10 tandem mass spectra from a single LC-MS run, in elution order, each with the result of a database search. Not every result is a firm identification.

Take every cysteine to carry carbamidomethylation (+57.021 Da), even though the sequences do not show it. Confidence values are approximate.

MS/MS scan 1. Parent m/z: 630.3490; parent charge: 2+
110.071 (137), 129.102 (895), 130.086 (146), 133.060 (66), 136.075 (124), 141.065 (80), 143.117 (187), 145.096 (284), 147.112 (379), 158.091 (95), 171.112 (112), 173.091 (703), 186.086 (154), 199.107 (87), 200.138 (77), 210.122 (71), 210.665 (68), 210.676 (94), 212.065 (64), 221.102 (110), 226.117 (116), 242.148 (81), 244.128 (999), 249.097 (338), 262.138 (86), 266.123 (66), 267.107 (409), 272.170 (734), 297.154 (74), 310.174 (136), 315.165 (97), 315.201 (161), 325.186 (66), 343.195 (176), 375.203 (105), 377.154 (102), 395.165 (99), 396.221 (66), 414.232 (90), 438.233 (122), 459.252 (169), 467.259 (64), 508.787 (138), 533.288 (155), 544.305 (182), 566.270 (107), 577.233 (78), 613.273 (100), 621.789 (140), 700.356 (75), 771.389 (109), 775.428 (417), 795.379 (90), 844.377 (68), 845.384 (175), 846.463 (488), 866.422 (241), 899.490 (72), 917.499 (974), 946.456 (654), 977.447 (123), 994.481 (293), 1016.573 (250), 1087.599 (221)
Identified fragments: no assignments
Proposed peptides: no peptide assigned
Measured neutral mass: 1258.683 Da

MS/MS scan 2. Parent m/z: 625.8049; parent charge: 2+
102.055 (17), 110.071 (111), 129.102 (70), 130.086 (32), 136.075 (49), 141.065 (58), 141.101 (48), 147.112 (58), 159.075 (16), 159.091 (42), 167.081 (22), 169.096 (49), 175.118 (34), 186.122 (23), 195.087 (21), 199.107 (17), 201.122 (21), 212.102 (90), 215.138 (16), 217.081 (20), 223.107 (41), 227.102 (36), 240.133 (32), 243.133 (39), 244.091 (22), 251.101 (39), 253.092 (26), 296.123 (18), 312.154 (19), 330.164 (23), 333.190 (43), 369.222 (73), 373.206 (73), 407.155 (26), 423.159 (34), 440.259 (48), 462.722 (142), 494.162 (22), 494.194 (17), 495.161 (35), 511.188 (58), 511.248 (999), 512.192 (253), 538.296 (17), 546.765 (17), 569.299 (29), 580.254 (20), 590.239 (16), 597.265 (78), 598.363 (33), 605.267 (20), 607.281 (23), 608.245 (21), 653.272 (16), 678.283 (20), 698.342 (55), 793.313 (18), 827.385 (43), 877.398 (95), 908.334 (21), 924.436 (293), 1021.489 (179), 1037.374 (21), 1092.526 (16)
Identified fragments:
175.12  y1 +R
369.22  y3 +PP
440.26  y4 +A
569.30  y5 +E
698.34  y6 +E
827.39  y7 +E
924.44  y8 +P
462.72  y8^2+
1021.49  y9 +P
511.25  y9^2+
1092.53  y10 +A
546.77  y10^2+
159.08  b2 +GT
141.07  b2-H2O
212.10  b3-H2O
141.10  AP-CO internal
169.10  AP internal
199.11  PE-CO internal
227.10  PE internal
653.27  PPEEEA internal
102.06  imm E
Proposed peptides: {"GTAPPEEEAPPR": 0.99}
Measured neutral mass: 1249.595 Da | Residues whose order the peaks leave open: G1-T2

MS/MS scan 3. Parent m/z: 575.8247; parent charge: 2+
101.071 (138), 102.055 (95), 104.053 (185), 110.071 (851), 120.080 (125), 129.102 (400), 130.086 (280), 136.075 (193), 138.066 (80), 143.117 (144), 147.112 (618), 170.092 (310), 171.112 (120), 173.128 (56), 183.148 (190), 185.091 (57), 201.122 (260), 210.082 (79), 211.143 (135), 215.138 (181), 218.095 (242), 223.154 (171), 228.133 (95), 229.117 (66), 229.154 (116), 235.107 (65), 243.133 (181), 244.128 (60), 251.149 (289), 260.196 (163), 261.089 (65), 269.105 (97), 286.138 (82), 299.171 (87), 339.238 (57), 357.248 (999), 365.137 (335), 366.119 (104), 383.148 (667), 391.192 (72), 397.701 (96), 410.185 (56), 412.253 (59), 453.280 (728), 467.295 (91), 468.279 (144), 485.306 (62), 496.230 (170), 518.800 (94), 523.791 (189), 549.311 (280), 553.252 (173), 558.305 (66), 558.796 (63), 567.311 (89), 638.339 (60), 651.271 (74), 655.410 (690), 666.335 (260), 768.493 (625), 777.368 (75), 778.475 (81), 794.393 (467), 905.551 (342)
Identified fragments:
147.11  y1 +K
260.20  y2 +L
357.25  y3 +P
485.31  y4 +Q
655.41  y6 +GI
768.49  y7 +L
905.55  y8 +H
453.28  y8^2+
518.80  y9^2+ +M
383.15  b3 +NMH
496.23  b4 +L
553.25  b5 +G
666.34  b6 +I
794.39  b7 +Q
397.70  b7^2+
129.10  y1-H2O
130.09  y1-NH3
339.24  y3-H2O
467.30  y4-H2O
468.28  y4-NH3
365.14  b3-H2O
366.12  b3-NH3
777.37  b7-NH3
218.10  a2
638.34  a6
567.31  prec-NH3^2+
143.12  LG-CO internal
171.11  LG internal
183.15  PL-CO internal
211.14  PL internal
223.15  HL-CO internal
251.15  HL internal
269.11  MH internal
299.17  GIQ internal
412.25  LGIQ internal
101.07  imm Q
104.05  imm M
110.07  imm H
Proposed peptides: {"NMHLGIQPLK": 0.99}
Measured neutral mass: 1149.635 Da | Residues whose order the peaks leave open: none

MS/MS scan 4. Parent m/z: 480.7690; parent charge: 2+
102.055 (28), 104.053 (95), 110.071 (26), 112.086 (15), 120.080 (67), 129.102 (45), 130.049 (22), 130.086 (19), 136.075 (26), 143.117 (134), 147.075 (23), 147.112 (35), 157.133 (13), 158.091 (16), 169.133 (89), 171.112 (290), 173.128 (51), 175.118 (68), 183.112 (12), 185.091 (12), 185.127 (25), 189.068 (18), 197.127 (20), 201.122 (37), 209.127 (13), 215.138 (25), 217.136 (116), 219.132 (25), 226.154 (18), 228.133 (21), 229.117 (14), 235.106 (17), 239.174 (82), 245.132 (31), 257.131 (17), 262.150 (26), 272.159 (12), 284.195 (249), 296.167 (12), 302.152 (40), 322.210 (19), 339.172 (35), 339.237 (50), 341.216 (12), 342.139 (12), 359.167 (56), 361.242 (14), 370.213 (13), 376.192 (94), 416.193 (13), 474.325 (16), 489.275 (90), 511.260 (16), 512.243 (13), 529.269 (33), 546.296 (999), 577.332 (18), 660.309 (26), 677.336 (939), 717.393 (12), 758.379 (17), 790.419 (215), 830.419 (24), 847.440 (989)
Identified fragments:
175.12  y1 +R
262.15  y2 +S
376.19  y3 +N
489.28  y4 +L
546.30  y5 +G
677.34  y6 +M
339.17  y6^2+
790.42  y7 +L
847.44  y8 +G
171.11  b2 +IG
284.20  b3 +L
158.09  y1-NH3
359.17  y3-NH3
529.27  y5-NH3
660.31  y6-NH3
830.42  y8-NH3
143.12  a2
189.07  MG internal
217.14  LM-CO internal
228.13  LN internal
245.13  LM internal
302.15  GLM internal
416.19  MGLN internal
104.05  imm M
112.09  imm R-NH3
Proposed peptides: {"IGLMGLNSR": 0.99}
Measured neutral mass: 959.523 Da | Residues whose order the peaks leave open: none

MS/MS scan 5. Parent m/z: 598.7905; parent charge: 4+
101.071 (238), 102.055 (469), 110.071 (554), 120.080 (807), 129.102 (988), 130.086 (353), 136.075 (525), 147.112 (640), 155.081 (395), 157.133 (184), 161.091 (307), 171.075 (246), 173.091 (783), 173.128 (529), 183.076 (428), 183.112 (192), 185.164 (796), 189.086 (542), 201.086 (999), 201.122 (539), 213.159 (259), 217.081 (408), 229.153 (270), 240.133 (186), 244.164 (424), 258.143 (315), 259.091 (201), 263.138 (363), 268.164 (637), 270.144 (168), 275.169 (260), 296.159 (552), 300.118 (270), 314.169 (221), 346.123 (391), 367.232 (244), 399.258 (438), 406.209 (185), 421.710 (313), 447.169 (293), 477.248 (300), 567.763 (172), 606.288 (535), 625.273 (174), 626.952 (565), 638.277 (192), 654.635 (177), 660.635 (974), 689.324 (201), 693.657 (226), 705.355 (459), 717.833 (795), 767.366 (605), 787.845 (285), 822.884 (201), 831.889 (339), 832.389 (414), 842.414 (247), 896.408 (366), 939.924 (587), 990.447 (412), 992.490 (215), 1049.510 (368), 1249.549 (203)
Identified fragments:
147.11  y1 +K
275.17  y2 +Q
406.21  y3 +M
477.25  y4 +A
606.29  y5 +E
705.36  y6 +V
842.41  y7 +H
421.71  y7^2+
567.76  y9^2+ +YE
1249.55  y10 +D
625.27  y10^2+
689.32  y11^2+ +K
717.83  y12^2+ +G
767.37  y13^2+ +V
831.89  y14^2+ +E
896.41  y15^2+ +E
939.92  y16^2+ +S
626.95  y16^3+
990.45  y17^2+ +T
660.64  y17^3+
693.66  y18^3+ +V
201.09  b2 +EA
314.17  b3 +I
129.10  y1-H2O
130.09  y1-NH3
258.14  y2-NH3
822.88  y14-H2O^2+
183.08  b2-H2O
296.16  b3-H2O
102.06  a1
173.09  a2
161.09  TS-CO internal
171.08  TS-H2O internal
173.13  VT-CO internal
183.11  VT-H2O internal
185.16  IV-CO internal
189.09  TS internal
201.12  VT internal
213.16  IV internal
217.08  SE internal
259.09  EE internal
346.12  SEE internal
447.17  TSEE internal
101.07  imm Q
110.07  imm H
136.08  imm Y
832.39  y14^2+ 13C
Proposed peptides: {"EAIVTSEEVGKDYEHVEAMQK": 0.99}
Measured neutral mass: 2391.133 Da | Residues whose order the peaks leave open: E1-A2, Y13-E14

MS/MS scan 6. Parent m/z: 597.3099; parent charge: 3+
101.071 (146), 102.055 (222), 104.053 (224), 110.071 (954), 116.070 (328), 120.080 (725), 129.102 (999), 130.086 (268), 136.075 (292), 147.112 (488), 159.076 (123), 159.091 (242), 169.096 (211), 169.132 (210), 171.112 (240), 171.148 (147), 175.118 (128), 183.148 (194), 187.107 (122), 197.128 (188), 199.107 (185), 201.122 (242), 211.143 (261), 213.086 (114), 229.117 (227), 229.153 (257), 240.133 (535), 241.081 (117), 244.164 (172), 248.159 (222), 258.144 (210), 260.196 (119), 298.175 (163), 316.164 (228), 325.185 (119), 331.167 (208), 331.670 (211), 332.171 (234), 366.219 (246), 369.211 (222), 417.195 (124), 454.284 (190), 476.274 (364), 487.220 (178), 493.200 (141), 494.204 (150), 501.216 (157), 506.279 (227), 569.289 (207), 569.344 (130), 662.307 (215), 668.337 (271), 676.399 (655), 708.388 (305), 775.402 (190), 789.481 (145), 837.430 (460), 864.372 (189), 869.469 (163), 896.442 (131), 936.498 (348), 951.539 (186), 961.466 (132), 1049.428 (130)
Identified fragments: no assignments
Proposed peptides: not identified
Measured neutral mass: 1788.908 Da

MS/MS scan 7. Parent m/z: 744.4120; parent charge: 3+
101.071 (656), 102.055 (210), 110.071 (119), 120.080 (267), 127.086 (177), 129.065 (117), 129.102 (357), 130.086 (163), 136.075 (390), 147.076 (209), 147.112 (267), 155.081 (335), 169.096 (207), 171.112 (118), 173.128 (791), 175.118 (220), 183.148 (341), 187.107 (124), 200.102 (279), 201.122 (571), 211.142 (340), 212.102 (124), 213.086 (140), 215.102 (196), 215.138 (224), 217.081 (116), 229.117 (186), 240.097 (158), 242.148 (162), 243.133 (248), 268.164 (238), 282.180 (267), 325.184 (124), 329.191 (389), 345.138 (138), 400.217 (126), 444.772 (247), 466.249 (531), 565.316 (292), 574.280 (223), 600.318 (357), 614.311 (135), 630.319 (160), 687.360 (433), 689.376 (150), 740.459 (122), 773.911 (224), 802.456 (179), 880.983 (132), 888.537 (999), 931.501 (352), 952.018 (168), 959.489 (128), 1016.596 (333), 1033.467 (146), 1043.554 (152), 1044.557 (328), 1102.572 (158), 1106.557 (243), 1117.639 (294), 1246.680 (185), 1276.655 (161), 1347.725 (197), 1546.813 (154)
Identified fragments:
175.12  y1 +R
329.19  y3 +PG
466.25  y4 +H
565.32  y5 +V
888.54  y8 +PLI
444.77  y8^2+
1016.60  y10 +GA
1117.64  y11 +T
1246.68  y12 +E
1347.73  y13 +T
1546.81  y15 +AQ
773.91  y15^2+
880.98  y17^2+ +TI
201.12  b2 +SL
400.22  b4 +QA
952.02  b19^2+
173.13  a2
282.18  APL internal
101.07  imm Q
102.06  imm E
110.07  imm H
Proposed peptides: {"SLQAATIAQTETGAPLIVHPGR": 0.99}
Measured neutral mass: 2230.214 Da | Residues whose order the peaks leave open: S1-L2, Q3-A4, T6-I7, A8-Q9, G13-A14, P15-I17, P20-G21

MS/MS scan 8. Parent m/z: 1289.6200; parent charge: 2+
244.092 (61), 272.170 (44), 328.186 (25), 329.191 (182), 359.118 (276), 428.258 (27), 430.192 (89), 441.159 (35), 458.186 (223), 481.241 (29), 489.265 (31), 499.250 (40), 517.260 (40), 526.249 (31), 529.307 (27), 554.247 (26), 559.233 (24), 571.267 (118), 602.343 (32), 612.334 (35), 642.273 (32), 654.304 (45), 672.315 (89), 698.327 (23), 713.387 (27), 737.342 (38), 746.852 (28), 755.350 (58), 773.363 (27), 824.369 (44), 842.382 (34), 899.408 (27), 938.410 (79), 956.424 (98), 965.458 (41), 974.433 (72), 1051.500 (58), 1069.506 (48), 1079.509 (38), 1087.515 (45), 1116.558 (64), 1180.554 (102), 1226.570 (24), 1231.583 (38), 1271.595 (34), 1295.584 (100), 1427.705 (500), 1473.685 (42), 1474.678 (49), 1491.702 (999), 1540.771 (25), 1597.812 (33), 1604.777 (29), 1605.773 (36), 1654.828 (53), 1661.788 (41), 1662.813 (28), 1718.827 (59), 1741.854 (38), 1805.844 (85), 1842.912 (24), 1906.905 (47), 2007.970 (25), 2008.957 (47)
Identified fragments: no assignments
Proposed peptides: not identified
Measured neutral mass: 2577.225 Da

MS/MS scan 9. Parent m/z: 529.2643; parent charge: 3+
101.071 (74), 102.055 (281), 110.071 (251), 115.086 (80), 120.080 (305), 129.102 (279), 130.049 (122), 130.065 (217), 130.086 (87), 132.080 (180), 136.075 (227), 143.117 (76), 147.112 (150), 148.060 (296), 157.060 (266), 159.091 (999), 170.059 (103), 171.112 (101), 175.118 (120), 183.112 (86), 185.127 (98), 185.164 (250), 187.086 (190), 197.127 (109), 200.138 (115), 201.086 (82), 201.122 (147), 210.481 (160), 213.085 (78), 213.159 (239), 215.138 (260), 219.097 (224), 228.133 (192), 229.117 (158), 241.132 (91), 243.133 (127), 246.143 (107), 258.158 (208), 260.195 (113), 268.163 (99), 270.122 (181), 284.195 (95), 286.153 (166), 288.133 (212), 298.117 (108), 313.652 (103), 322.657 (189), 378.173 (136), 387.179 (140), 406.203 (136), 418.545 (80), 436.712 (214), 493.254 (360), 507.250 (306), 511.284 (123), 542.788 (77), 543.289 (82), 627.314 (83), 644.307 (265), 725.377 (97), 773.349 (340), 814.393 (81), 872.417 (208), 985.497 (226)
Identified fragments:
175.12  y1 +R
406.20  y4 +SSG
507.25  y5 +T
644.31  y6 +H
322.66  y6^2+
773.35  y7 +E
387.18  y7^2+
872.42  y8 +V
436.71  y8^2+
985.50  y9 +L
493.25  y9^2+
542.79  y10^2+ +V
313.65  y6-H2O^2+
378.17  y7-H2O^2+
627.31  y11-NH3^2+
298.12  b2-H2O
102.06  a1
288.13  a2
185.16  VL-CO internal
201.12  VE-CO internal
213.16  VL internal
229.12  VE internal
258.16  WV-CO internal
286.15  WV internal
110.07  imm H
159.09  imm W
543.29  y10^2+ 13C
Proposed peptides: {"EWWVLVEHTSSGR": 0.99}
Measured neutral mass: 1584.771 Da | Residues whose order the peaks leave open: E1-W3, S10-G12

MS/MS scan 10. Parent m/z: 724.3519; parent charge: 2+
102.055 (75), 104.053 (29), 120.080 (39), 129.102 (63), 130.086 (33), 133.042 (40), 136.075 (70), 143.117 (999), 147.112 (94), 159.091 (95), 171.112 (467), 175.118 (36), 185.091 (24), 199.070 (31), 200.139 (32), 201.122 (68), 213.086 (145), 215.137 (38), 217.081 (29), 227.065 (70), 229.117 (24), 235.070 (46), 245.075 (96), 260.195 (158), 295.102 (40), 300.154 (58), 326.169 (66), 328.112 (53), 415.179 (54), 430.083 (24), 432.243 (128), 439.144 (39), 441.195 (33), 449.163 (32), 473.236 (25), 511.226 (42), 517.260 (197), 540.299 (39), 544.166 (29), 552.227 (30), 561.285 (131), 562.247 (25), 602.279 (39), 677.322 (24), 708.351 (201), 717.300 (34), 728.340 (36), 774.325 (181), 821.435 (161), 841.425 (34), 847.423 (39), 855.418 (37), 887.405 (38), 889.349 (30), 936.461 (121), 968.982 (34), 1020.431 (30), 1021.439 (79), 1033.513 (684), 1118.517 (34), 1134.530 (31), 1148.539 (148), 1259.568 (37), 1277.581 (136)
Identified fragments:
147.11  y1 +K
260.20  y2 +I
432.24  y4 +GD
561.29  y5 +E
708.35  y6 +F
821.44  y7 +L
936.46  y8 +D
1033.51  y9 +P
517.26  y9^2+
1148.54  y10 +D
1277.58  y11 +E
171.11  b2 +GI
300.15  b3 +E
415.18  b4 +D
887.41  b8
129.10  y1-H2O
130.09  y1-NH3
1259.57  y11-H2O
143.12  a2
185.09  DP-CO internal
201.12  DL-CO internal
213.09  DP internal
217.08  ED-CO internal
227.07  ED-H2O internal
229.12  DL internal
245.08  ED internal
326.17  PDL internal
328.11  DPD internal
441.20  DPDL internal
449.16  FEGD internal
473.24  PDLF internal
602.28  PDLFE internal
102.06  imm E
120.08  imm F
Proposed peptides: {"GIEDPDLFEGDIK": 0.99}
Measured neutral mass: 1446.689 Da | Residues whose order the peaks leave open: G1-I2, G10-D11

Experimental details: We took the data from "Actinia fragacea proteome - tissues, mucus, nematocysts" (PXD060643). The sample comes from Actinia fragacea. Recorded for this sample: extract: SDT buffer protein extract, trypsin digest. Enzyme used for proteolysis: trypsin. Spectra from Q Exactive HF.